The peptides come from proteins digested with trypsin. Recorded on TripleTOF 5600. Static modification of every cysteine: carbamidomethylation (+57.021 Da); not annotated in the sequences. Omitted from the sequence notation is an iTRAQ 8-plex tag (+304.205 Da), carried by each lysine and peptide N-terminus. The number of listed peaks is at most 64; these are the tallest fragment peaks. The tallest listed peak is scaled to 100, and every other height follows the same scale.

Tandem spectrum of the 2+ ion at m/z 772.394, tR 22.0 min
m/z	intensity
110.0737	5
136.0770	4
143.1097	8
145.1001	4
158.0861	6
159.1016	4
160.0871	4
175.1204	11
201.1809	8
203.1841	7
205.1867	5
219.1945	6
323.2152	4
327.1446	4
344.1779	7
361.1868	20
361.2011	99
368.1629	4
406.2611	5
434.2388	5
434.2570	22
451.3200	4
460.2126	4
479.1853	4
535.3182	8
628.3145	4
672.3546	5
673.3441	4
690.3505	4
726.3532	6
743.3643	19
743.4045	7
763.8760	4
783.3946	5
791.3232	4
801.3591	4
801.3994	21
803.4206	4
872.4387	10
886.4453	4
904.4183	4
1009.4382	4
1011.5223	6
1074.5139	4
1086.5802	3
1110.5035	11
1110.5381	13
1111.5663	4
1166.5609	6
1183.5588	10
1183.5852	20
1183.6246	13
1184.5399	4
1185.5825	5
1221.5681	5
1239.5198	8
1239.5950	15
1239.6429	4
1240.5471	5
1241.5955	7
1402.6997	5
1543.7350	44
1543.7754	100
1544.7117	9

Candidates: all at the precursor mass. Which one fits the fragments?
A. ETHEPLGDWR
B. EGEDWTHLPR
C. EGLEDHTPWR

Answer: A
Count of matched b and y ions: 9 for A, 3 for B and 5 for C.

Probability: 0.99
What each peak is:
H immonium	110.0737
y1	175.1204
y2-NH3	344.1779
y2	361.2011
a1	406.2611
b1	434.2570
y5-H2O	628.3145
b3	672.3546
y6-NH3	726.3532
parent-NH3++	763.8760
b4-H2O	783.3946
b4	801.3994
y7	872.4387
b6	1011.5223
y9	1110.5381
b8	1183.5852